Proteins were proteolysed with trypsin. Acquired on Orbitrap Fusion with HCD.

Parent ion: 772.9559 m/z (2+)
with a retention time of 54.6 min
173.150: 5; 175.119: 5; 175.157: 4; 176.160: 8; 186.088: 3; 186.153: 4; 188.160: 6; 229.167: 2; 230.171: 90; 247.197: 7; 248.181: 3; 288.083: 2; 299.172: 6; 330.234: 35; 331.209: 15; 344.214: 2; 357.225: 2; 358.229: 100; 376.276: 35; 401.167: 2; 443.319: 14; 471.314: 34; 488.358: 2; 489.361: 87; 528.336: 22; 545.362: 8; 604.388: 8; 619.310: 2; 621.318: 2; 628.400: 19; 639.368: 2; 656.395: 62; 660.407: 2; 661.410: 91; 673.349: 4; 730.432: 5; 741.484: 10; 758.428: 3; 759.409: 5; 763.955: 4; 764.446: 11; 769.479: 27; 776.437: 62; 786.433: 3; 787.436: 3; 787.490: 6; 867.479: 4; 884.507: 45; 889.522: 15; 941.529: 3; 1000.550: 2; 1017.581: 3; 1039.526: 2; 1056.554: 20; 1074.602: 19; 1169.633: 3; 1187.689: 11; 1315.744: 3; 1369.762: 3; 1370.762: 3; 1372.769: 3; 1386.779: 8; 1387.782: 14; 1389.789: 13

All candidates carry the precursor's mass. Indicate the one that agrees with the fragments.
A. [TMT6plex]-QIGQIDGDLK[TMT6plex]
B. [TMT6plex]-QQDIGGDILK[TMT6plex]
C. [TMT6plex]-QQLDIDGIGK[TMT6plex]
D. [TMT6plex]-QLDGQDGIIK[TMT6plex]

A. Matched fragment ions of the b and y series: 18 for A, 6 for B, 4 for C and 8 for D.

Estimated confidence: almost certain
Labelled peaks: b1 358.229, y4 661.410, intact tag 230.171, y2 489.361, y5 776.437, b4 656.395, b6 884.507, y1 376.276, a1 330.234, b2 471.314, b5 769.479, b3 528.336, b8 1056.554, a4 628.400, y8 1074.602, y6 889.522, a2 443.319, y9 1187.689, precursor-NH3²⁺ 764.446, a5 741.484, y3 604.388, int. IGQ 299.172, y5-NH3 759.409, b6-NH3 867.479, precursor-H2O²⁺ 763.955, y5-H2O 758.428, y7 1017.581, b9 1169.633, b7 941.529, int. GQ 186.088, int. IDGD 401.167, int. DGD 288.083, y7-NH3 1000.550, b8-NH3 1039.526, b4-NH3 639.368